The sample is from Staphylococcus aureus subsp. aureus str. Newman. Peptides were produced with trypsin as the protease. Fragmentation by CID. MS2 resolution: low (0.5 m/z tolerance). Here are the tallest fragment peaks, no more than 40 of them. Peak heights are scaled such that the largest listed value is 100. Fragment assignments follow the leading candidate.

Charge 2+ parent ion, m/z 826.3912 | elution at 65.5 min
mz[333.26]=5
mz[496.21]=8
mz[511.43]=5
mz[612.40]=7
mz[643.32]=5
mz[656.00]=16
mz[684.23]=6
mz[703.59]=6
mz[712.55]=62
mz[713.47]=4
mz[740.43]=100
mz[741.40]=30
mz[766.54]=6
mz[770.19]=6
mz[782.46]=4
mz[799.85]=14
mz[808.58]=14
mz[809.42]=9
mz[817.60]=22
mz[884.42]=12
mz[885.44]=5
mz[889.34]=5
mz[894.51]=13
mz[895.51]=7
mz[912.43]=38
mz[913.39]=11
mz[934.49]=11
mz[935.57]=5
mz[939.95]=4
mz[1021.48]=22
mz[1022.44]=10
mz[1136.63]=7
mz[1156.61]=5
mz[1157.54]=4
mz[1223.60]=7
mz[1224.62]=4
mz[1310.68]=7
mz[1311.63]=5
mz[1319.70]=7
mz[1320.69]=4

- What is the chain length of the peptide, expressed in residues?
  14 residues.

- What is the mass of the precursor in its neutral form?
  The m/z less the proton mass (1.00728), all multiplied by 2, is 1650.768 Da.

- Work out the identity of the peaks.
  {"y3": 333.26, "y4": 496.21, "y8²⁺": 511.43, "y10²⁺": 612.40, "y5": 643.32, "y11²⁺": 656.00, "y12²⁺": 712.55, "y6": 740.43, "y6 13C": 741.40, "precursor-H2O²⁺": 817.60, "a8": 884.42, "b8-H2O": 894.51, "b8-H2O 13C": 895.51, "b8": 912.43, "b8 13C": 913.39, "y7": 934.49, "y7 13C": 935.57, "y8": 1021.48, "y8 13C": 1022.44, "y9": 1136.63, "b10": 1156.61, "b10 13C": 1157.54, "y10": 1223.60, "y10 13C": 1224.62, "y11": 1310.68, "y11 13C": 1311.63, "b11": 1319.70, "b11 13C": 1320.69}

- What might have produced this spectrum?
  LDISSDSH(+57.02)PFYTGR
Conf.: 0.90

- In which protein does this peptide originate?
  Large ribosomal subunit protein bL31B (rpmE2, A6QIW4), residues 48 to 61.

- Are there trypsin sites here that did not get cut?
  It has none.